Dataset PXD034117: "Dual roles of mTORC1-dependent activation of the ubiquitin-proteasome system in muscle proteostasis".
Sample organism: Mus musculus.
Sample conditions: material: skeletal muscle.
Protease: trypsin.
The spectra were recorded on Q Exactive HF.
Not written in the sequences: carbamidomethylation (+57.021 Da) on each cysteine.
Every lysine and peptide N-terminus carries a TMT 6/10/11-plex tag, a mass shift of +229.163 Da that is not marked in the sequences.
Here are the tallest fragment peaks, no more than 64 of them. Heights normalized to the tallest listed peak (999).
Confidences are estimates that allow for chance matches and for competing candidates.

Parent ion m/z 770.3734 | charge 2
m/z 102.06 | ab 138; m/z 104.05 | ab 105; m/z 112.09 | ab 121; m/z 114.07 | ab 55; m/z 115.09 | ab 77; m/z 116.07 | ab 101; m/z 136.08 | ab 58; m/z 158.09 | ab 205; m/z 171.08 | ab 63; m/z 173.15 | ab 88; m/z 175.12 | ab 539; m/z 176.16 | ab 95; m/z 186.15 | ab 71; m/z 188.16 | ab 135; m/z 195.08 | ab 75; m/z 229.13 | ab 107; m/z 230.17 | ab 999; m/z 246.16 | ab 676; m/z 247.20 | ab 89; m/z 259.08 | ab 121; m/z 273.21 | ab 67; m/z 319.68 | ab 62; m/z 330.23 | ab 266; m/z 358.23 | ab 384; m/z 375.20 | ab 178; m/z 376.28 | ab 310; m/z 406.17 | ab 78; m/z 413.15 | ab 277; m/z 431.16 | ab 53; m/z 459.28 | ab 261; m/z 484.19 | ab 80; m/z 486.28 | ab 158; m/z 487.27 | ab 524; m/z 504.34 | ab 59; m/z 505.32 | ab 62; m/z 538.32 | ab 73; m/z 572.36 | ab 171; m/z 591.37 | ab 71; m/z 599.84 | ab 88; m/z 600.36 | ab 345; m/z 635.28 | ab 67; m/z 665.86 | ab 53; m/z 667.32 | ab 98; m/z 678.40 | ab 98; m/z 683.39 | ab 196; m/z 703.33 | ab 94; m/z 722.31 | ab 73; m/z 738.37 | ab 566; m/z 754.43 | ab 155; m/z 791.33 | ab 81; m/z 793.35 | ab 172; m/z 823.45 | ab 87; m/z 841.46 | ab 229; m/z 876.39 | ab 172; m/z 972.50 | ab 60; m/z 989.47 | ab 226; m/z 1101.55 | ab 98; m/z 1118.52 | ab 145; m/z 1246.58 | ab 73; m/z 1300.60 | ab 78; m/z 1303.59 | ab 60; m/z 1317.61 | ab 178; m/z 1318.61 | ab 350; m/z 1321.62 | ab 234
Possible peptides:
1. QELM[Oxidation]ASMEEAR - 99%
Chemical formula: C59[13C]4H107N16[15N]O23S2 | Monoisotopic mass: 1538.7272 Da | Error: +3.3 ppm | Explained intensity: 64% | Order not fixed by the main ion series: M7-E8
Peak assignments: 102.06 [Imm-E]; 104.05 [Imm-M]; 112.09 [Imm-R-NH3]; 158.09 [y1-NH3]; 175.12 [y1]; 229.13 [y2-NH3]; 230.17 [whole tag]; 246.16 [y2]; 330.23 [a1]; 358.23 [b1]; 375.20 [y3]; 459.28 [a2]; 487.27 [b2]; 572.36 [a3]; 600.36 [b3]; 635.28 [y5]; 683.39 [b4-CH4SO]; 722.31 [y6]; 738.37 [precursor-CH4SO(2+)]; 754.43 [b5-CH4SO]; 793.35 [y7]; 841.46 [b6-CH4SO]; 876.39 [y8-CH4SO]; 972.50 [b7-CH4SO]; 989.47 [y9-CH4SO]; 1101.55 [b8-CH4SO]; 1118.52 [y10-CH4SO]